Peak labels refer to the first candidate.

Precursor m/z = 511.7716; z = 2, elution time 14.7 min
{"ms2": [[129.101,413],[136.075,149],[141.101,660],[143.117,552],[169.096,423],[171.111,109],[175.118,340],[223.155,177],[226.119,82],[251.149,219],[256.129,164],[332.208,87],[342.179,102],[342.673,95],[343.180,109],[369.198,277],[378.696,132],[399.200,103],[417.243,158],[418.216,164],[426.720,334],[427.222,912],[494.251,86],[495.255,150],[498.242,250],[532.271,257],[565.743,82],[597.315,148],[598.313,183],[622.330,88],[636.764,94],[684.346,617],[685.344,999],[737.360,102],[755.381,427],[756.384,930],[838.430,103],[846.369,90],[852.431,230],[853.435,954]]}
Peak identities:
175.12 → y1 +R
369.20 → y3 +HG
498.24 → y4 +E
597.32 → y5 +V
684.35 → y6 +S
342.67 → y6^2
755.38 → y7 +A
852.43 → y8 +P
426.72 → y8^2
171.11 → b2 +AV
737.36 → y7-18
143.12 → a2
256.13 → internal PAS
Peptide: AVPASVEHGR
Estimated confidence: 99%
Lower-ranked matches: none in contention
Modifications: none
Formula: C43H71N15O14
Monoisotopic mass: 1021.5305 Da
Precursor error: -1.8 ppm
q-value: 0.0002
From protein: 3 beta-hydroxysteroid dehydrogenase type 7 (Hsd3b7, Q9EQC1)
Position in protein: 219-228
Protein's organism: Mus musculus
Neutral mass: 1021.529 Da
Residues the ladder does not order: A1-V2, H8-G9

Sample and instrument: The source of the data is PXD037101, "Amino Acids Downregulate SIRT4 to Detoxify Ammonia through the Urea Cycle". Origin (species): Mus musculus. Conditions of this sample: material: liver; extract: carbamyl-lysine peptide immunoenrichment. Proteins were cut into peptides with trypsin. MS/MS on Orbitrap Fusion Lumos, fragmentation by HCD.